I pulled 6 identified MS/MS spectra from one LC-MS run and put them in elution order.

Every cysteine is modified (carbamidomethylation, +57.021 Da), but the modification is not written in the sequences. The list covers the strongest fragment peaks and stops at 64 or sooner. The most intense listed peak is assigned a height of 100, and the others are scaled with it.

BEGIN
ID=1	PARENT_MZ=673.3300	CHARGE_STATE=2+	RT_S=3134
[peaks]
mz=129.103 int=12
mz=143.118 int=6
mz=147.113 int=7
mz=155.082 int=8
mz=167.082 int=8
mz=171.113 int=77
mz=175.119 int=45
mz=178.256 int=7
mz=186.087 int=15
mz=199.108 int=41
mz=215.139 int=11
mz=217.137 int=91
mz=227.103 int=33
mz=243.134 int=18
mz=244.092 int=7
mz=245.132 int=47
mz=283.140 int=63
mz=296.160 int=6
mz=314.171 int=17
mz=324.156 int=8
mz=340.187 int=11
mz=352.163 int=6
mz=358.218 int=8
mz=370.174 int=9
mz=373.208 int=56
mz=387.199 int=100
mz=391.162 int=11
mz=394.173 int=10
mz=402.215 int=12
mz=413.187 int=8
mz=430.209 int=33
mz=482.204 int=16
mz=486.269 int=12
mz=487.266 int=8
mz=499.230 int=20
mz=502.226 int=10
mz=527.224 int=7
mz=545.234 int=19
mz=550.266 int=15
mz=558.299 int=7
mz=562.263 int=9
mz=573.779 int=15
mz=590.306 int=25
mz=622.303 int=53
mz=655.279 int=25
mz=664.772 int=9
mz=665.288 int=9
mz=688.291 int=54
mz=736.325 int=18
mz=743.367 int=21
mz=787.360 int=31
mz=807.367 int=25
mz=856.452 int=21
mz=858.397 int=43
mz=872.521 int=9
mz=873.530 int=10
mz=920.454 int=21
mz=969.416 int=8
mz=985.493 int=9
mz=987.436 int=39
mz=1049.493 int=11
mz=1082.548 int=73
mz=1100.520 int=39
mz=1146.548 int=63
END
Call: MIIEAVGEDPDR with an M+1 precursor (confidence 0.99)
Molecular formula: C56H93N15O21S
Cleavages seen: 8 of 11
Precursor neutral mass: 1344.645 Da (M+1 peak)
Residues the ladder does not order: M1-I2, G7-E8, P10-D11
Interpreted peaks: {"y3": 387.199, "a2": 217.137, "y6": 688.291, "b2": 245.132, "y1": 175.119, "y8": 858.397, "y10": 1100.520, "y9": 987.436, "y7": 787.360, "int(IEA)": 314.171, "y4": 502.226, "y3-NH3": 370.174, "b3": 358.218, "b5": 558.299, "int(IEA-H2O)": 296.160}

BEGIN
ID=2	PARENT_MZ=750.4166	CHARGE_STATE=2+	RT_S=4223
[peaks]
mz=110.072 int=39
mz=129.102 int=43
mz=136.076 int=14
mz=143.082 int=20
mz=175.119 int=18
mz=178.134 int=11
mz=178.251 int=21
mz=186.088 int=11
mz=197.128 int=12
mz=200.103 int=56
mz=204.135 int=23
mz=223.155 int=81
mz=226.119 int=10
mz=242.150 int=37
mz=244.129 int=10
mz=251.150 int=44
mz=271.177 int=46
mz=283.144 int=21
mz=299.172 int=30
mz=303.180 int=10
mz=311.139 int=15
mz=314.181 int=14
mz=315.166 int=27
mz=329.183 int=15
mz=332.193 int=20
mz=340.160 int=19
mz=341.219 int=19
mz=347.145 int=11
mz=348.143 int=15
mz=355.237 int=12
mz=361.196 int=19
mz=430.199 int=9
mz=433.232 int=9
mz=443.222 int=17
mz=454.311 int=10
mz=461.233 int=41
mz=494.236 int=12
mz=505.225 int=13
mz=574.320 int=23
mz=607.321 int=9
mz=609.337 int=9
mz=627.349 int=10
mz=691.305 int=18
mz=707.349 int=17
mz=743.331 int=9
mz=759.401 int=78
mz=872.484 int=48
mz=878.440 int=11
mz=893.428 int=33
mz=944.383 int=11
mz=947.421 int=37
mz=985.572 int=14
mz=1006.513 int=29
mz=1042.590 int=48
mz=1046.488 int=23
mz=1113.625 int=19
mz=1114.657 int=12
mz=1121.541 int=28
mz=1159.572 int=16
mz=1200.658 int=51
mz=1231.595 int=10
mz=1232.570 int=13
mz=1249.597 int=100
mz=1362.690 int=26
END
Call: AAGVSAGLIGQIEQGK with an M+1 precursor (confidence 0.99)
Molecular formula: C64H111N19O22
Cleavages seen: 12 of 15
Precursor neutral mass: 1498.819 Da (M+1 peak)
Residues the ladder does not order: G10-Q11, G15-K16
Interpreted peaks: {"y7": 759.401, "b3": 200.103, "y12": 1200.658, "y10": 1042.590, "y8": 872.484, "a4": 271.177, "y1-H2O": 129.102, "y4": 461.233, "int(AGL)": 242.150, "b4": 299.172, "y3-NH3": 315.166, "y2": 204.135, "y5": 574.320, "b2": 143.082, "y3": 332.193, "int(GLIG)": 341.219, "y11": 1113.625, "y4-H2O": 443.222, "int(SAGL)": 329.183, "y3-H2O": 314.181, "y9": 985.572, "int(AGLI)": 355.237, "b8": 627.349, "int(GVS)": 244.129, "int(GVS-H2O)": 226.119, "b8-H2O": 609.337}

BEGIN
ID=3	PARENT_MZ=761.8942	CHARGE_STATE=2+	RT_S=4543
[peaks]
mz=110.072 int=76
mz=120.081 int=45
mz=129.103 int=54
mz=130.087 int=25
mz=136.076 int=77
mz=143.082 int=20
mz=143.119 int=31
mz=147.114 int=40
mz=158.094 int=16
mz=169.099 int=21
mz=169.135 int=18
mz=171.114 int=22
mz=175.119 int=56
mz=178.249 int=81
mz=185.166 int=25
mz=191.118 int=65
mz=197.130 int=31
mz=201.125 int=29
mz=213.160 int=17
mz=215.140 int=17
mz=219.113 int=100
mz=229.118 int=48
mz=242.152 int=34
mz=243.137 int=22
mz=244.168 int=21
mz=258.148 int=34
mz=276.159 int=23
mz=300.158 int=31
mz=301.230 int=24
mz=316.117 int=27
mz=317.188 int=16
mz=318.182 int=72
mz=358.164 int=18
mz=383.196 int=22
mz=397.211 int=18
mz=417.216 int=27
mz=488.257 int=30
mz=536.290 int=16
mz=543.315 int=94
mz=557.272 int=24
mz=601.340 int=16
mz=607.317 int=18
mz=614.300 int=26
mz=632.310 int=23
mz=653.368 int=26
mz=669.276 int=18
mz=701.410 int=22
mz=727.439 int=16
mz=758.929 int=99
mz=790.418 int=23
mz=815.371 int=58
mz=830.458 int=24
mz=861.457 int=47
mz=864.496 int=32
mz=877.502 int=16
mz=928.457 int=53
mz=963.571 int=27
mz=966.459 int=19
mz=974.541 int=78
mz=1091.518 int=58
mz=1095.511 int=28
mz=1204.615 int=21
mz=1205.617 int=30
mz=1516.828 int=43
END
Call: AFVLYLGEHDMVK with an M+1 precursor (confidence 0.99)
Molecular formula: C71H108N16O19S
Cleavages seen: 6 of 12
Precursor neutral mass: 1521.774 Da (M+1 peak)
Residues the ladder does not order: A1-F2, G7-V12
Interpreted peaks: {"b2": 219.113, "Imm-Y": 136.076, "Imm-H": 110.072, "b3": 318.182, "a2": 191.118, "y7": 815.371, "y9": 1091.518, "y1-H2O": 129.103, "y8": 928.457, "Imm-F": 120.081, "y1": 147.114, "int(LGE)": 300.158, "y10 iso1": 1205.617, "y1-NH3": 130.087, "y10": 1204.615}

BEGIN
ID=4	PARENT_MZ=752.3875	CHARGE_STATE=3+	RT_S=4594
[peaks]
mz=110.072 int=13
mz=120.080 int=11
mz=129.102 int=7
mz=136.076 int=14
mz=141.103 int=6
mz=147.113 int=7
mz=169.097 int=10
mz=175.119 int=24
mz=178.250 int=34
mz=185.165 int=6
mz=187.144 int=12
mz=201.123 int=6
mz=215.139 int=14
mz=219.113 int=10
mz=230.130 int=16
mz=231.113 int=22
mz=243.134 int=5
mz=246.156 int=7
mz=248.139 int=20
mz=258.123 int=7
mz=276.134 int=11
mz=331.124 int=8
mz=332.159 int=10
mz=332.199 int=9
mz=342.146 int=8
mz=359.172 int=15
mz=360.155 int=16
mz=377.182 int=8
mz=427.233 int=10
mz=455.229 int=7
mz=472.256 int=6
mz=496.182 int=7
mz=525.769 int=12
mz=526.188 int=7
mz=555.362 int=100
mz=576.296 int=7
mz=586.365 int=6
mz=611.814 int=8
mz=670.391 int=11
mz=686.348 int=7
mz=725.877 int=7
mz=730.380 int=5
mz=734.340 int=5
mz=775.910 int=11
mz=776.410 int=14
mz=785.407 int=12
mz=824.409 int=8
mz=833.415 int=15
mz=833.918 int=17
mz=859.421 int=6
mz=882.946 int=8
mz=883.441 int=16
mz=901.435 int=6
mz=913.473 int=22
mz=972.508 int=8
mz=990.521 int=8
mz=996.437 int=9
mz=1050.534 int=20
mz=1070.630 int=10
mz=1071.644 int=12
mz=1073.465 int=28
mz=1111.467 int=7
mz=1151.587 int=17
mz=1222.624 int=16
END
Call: QFTLVDTGGIATHQDDPLVAR with an M+1 precursor (confidence 0.99)
Molecular formula: C98H156N28O33
Cleavages seen: 14 of 20
Precursor neutral mass: 2254.141 Da (M+1 peak)
Residues the ladder does not order: Q1-F2, T7-I10, P17-V19
Interpreted peaks: {"y5": 555.362, "y1": 175.119, "y8": 913.473, "y9": 1050.534, "a2": 248.139, "y16^2+ iso1": 833.918, "y10": 1151.587, "b3-NH3": 360.155, "y17^2+ iso1": 883.441, "y11": 1222.624, "b3-H2O": 359.172, "y16^2+": 833.415, "int(TL)": 215.139, "y15^2+ iso1": 776.410, "Imm-H": 110.072, "y9^2+": 525.769, "int(TL-CO)": 187.144, "y7": 785.407, "y6": 670.391, "b2": 276.134, "y15^2+": 775.910, "Imm-F": 120.080, "y16-H2O^2+": 824.409, "b3": 377.182, "y11^2+": 611.814, "int(DTGG)": 331.124, "y17^2+": 882.946, "int(HQDD)": 496.182, "b2-H2O": 258.123, "y10^2+": 576.296, "y2": 246.156, "b6-H2O": 686.348, "b4-H2O": 472.256, "b9-H2O": 901.435}

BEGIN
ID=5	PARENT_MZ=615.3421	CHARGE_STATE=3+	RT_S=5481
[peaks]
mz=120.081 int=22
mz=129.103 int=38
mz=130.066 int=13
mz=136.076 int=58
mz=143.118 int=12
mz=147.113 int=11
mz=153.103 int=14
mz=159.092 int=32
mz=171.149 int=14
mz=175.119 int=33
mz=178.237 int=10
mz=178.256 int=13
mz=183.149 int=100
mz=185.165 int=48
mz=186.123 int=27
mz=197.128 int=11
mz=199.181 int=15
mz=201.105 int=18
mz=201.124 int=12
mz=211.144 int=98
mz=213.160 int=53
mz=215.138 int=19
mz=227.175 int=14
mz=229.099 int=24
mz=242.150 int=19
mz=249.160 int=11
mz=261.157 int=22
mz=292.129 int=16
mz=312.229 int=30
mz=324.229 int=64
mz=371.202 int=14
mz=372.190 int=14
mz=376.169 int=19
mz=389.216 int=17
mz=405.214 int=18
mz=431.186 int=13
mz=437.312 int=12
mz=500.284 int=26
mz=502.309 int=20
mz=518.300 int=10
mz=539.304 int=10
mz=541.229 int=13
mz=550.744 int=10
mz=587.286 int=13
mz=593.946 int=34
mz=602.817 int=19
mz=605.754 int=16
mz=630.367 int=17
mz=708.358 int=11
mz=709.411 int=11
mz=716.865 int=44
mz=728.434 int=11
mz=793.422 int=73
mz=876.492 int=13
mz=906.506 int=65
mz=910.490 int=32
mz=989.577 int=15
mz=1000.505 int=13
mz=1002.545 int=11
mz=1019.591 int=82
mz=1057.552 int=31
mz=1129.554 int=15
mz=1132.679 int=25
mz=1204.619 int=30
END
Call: IVVVPMFFSNGLHVQR with an M+1 precursor (confidence 0.99)
Molecular formula: C86H135N23O20S
Cleavages seen: 9 of 15
Precursor neutral mass: 1843.004 Da (M+1 peak)
Residues the ladder does not order: I1-V2, P5-M6, S9-N10, G11-L12, H13-Q15
Interpreted peaks: {"b2": 213.160, "a2": 185.165, "y12^2+": 716.865, "y1": 175.119, "y8": 910.490, "y9": 1057.552, "y10": 1204.619, "b3": 312.229, "Imm-F": 120.081, "int(PMF)": 376.169, "y10^2+": 602.817, "int(SNGL)": 372.190, "y6": 709.411, "y12-NH3^2+": 708.358, "b9-H2O": 1002.545, "y4": 539.304}

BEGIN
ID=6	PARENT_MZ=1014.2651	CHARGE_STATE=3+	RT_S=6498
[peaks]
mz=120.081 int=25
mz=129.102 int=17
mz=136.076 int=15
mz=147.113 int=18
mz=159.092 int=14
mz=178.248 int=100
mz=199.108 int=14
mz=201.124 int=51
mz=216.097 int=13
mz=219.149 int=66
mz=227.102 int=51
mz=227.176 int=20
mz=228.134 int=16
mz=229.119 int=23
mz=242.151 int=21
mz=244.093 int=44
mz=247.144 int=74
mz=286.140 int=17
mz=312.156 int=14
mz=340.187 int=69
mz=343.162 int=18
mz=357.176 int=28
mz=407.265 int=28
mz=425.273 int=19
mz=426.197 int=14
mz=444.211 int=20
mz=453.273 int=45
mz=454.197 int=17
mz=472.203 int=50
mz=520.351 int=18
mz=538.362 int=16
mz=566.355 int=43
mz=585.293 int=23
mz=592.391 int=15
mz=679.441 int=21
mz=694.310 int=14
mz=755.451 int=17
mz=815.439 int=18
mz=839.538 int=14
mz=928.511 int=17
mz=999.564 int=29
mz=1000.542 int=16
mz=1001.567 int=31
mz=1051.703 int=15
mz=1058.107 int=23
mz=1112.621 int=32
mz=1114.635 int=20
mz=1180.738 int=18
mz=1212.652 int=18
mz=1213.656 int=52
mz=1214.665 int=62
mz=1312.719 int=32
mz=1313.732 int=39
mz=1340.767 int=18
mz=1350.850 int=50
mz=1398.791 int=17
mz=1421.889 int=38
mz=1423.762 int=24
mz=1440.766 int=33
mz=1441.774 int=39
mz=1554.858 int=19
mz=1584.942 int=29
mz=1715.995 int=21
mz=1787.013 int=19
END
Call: VFIPELLLISQAMYAGLEVIRPVLVQK with an M+1 precursor (confidence 0.99)
Molecular formula: C144H239N33O36S
Cleavages seen: 14 of 26
Precursor neutral mass: 3039.773 Da (M+1 peak)
Residues the ladder does not order: V1-F2, P4-L7, S10-Q11, G16-L17, V19-I20, R21-Q26
Interpreted peaks: {"b2": 247.144, "int(IPE)": 340.187, "a2": 219.149, "y12": 1350.850, "int(IPEL)": 453.273, "int(PELLL)": 566.355, "y13": 1421.889, "y18^2+": 1001.567, "y14": 1584.942, "Imm-F": 120.081, "y19^2+": 1058.107, "int(AGL)": 242.151, "y15": 1715.995, "int(PELLLI)": 679.441, "y20^2+": 1114.635, "y16": 1787.013, "y1": 147.113, "y10": 1180.738, "y24^2+": 1340.767, "y1-H2O": 129.102, "Imm-Y": 136.076, "y9": 1051.703, "y7": 839.538}

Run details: Organism(s): Moorella thermoacetica ATCC 39073. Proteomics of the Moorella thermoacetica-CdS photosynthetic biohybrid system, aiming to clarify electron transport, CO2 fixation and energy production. Experimental condition: strain: ATCC 39073. Peptides were produced with trypsin as the protease. Spectra were acquired by HCD fragmentation; the instrument was Orbitrap Fusion Lumos.